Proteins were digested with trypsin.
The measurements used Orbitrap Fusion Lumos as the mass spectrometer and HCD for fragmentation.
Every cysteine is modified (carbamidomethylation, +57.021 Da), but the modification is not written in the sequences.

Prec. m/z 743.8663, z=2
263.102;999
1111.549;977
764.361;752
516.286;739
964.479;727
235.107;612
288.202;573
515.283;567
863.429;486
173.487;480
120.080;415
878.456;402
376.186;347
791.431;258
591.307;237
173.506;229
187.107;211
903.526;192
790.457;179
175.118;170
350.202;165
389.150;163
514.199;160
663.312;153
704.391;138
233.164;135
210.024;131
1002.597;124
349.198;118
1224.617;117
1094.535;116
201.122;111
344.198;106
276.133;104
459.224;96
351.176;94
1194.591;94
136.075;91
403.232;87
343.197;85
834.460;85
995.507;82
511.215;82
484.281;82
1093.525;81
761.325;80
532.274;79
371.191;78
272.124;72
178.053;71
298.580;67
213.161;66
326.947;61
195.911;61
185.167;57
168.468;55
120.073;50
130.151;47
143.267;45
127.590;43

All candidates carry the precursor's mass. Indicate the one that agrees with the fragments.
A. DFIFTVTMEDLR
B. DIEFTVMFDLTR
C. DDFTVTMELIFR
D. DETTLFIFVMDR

Answer: A, DFIFTVTMEDLR. Matching the b and y ions to the spectrum gives 12 for A, 1 for B, 1 for C and 1 for D.

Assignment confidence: 0.99
Fragment matches: 175.118 is y1; 288.202 is y2; 403.232 is y3; 532.274 is y4; 663.312 is y5; 764.361 is y6; 863.429 is y7; 964.479 is y8; 1111.549 is y9; 1224.617 is y10; 263.102 is b2; 376.186 is b3; 1093.525 is y9-H2O; 235.107 is a2; 201.122 is int TV; 120.080 is imm F